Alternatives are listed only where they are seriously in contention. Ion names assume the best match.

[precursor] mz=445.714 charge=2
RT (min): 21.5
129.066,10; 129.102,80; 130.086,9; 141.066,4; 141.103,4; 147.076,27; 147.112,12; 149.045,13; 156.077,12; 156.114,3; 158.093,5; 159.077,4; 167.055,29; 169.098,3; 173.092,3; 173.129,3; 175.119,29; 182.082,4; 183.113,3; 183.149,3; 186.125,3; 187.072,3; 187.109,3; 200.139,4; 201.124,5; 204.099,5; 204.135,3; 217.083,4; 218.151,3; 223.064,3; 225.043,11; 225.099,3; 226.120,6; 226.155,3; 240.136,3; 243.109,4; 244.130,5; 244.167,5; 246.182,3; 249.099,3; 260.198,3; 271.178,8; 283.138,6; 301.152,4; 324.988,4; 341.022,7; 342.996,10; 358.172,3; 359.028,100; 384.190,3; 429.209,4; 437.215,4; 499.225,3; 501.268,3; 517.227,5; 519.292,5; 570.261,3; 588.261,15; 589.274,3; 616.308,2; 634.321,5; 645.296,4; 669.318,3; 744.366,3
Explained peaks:
147.076	y2
204.099	y3
129.066	b2
588.261	b6
570.261	b6-H2O
669.318	b7-H2O
Best candidate: AGDKTDVGGA
Certainty: 60%
Close rivals: other (40%)
Observed mass: 889.413 Da

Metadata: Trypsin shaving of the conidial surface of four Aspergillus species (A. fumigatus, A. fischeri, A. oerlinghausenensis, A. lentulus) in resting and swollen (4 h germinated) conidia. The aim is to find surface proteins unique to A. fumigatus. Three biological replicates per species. Experimental condition: material: conidial surface peptides (trypsin shaving); medium: potato dextrose agar. Proteins were subjected to digestion with trypsin. Acquisition instrument: Q Exactive HF.